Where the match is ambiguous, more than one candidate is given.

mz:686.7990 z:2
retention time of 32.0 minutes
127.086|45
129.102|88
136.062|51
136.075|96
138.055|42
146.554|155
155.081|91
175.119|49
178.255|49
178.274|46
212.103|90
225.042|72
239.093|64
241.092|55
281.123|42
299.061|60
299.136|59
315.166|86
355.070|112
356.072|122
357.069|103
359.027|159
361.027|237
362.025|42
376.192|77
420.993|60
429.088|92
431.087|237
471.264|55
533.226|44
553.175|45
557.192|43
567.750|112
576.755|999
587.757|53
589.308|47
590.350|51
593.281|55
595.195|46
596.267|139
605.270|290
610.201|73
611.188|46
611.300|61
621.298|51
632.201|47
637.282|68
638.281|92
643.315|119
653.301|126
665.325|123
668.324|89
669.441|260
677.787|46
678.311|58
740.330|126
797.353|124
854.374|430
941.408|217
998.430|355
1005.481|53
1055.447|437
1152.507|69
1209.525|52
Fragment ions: 576.76 (y14++), 1055.45 (y13), 854.37 (y10), 998.43 (y12), 605.27 (y15++), 941.41 (y11), 596.27 (y15-H2O++), 740.33 (y8), 653.30 (y7), 797.35 (y9), 567.75 (y14-H2O++), 136.08 (immonium Y), 155.08 (internal GP), 212.10 (internal GPG), 376.19 (y4), 1152.51 (y14), 299.14 (internal PGGS), 1209.53 (y15), 677.79 (parent-H2O++), 127.09 (internal GP-CO)
Top candidate: YGPGGSGGSGGYGGRS
ID confidence: 0.99
Runners-up: none close
Chemical formula: C56H81N19O22 | Monoisotopic mass: 1371.5804 Da | Matched intensity: 52% | Bond coverage: 10 of 15 | Source protein: Heterogeneous nuclear ribonucleoproteins A2/B1 (HNRNPA2B1, P22626) | Location: 336-351 | Neutral mass: 1371.583 Da

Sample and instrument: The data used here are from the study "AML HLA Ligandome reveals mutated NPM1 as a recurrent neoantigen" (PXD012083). The biological material was derived from Homo sapiens. The sample: clinical group: acute myeloid leukemia; extract: HLA-bound peptides (immunoprecipitation). The spectra come from peptides that were not subjected to protease digestion. Fragmentation by HCD.